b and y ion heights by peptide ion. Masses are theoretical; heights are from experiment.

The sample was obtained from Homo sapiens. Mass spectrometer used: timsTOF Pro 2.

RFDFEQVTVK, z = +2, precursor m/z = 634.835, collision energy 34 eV
246.181 44 y(2)
304.177 23 b(2)
347.229 60 y(3)
419.204 95 b(3)
446.297 19 y(4)
566.272 50 b(4)
574.356 31 y(5)
695.315 90 b(5)
823.373 100 b(6)
850.467 16 y(7)
922.442 41 b(7)
1023.489 8 b(8)
1122.558 31 b(9)

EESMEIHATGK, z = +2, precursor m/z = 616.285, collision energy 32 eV
305.182 100 y(3)
346.124 44 b(3)
376.219 96 y(4)
477.165 87 b(4)
513.278 60 y(5)
606.208 75 b(5)
626.362 58 y(6)
755.405 96 y(7)
856.351 54 b(7)
886.445 56 y(8)
927.388 50 b(8)

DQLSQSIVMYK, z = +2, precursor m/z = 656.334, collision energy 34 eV
244.093 100 b(2)
310.176 70 y(2)
357.177 68 b(3)
441.217 53 y(3)
444.209 15 b(4)
540.285 41 y(4)
653.369 36 y(5)
740.401 70 y(6)
868.460 56 y(7)
955.492 62 y(8)
1068.576 46 y(9)